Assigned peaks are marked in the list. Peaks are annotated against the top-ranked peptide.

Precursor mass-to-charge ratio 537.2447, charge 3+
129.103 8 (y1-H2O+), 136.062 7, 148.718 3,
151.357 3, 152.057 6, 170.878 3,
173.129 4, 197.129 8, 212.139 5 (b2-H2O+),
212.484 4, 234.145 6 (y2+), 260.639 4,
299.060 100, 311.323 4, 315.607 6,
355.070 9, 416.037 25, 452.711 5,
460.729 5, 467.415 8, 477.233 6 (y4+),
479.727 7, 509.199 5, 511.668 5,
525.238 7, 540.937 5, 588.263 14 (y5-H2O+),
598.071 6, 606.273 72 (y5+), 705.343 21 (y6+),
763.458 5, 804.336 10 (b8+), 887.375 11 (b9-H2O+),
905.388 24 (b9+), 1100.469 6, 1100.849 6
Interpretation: TKGETDGDTVEENSK
Confidence: fairly confident
Mods: none | Molecular formula: C63H104N18O31 | Calculated mass: 1608.7115 Da | Mass error: +0.5 ppm | Explained intensity: 41% | Bonds covered: 5 of 14 | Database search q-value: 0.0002

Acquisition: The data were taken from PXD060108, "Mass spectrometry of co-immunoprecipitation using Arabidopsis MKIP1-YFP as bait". The analysed material came from Arabidopsis thaliana. Recorded for this sample: strain: Col-0; extract: anti-YFP co-immunoprecipitate. Peptides were generated by digestion with trypsin. Analysis was carried out on Q Exactive. Fragment peaks have been charge-reduced to 1+ wherever their charge could be determined.